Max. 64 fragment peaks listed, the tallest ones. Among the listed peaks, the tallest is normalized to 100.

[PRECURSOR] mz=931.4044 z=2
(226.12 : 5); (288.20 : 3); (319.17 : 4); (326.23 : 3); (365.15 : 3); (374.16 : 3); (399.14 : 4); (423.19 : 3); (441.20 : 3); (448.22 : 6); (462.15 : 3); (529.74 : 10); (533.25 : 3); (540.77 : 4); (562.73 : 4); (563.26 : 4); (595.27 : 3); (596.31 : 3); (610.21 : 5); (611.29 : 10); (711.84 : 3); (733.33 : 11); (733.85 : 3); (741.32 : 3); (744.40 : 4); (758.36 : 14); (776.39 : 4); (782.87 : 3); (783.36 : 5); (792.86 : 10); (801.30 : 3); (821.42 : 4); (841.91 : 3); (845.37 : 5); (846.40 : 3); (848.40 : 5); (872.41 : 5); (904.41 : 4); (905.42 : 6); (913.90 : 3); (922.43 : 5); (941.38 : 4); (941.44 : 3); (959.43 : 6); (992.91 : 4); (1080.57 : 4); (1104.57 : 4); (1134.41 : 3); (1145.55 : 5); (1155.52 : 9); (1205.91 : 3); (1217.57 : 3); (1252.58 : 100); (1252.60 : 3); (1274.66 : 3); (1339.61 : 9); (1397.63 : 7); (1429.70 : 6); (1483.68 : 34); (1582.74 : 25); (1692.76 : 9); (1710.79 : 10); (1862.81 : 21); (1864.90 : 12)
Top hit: C[Trioxidation]QVSGSPPHYFYWSR 90%
Calculated monoisotopic mass: 1860.7890 Da
Mass error: +2.8 ppm
Explained intensity: 55%
Bond coverage: 11 of 14
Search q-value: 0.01
From protein: Basement membrane-specific heparan sulfate proteoglycan core protein (Hspg2, Q05793)
Location: 1697-1711
Residues whose order the peaks leave open: S4-G5, W13-R15
Peak labels:
y9+: 1252.58
y12+: 1483.68
y13+: 1582.74
y5+: 758.36
y12-H2O++: 733.33
y4+: 611.29
y7++: 529.74
y14+: 1710.79
y8+: 1155.52
y10+: 1339.61
y14-H2O+: 1692.76
y3+: 448.22
b6+: 610.21
y13-NH3++: 783.36
b9+: 941.38
y13-H2O++: 782.87
y5-NH3+: 741.32

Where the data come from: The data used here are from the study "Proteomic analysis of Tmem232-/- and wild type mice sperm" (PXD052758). The sample was prepared from Mus musculus. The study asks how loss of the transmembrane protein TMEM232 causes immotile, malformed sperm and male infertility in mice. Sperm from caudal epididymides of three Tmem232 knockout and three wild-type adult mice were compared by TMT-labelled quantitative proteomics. Sample conditions: material: sperm from caudal epididymis; time: 8 weeks old; multiplexed genotypes: Tmem232 knockout and wild type. For digestion, trypsin was used. The mass spectrometer used for acquisition was timsTOF Pro. Fragment peaks have been charge-reduced to 1+ wherever their charge could be determined.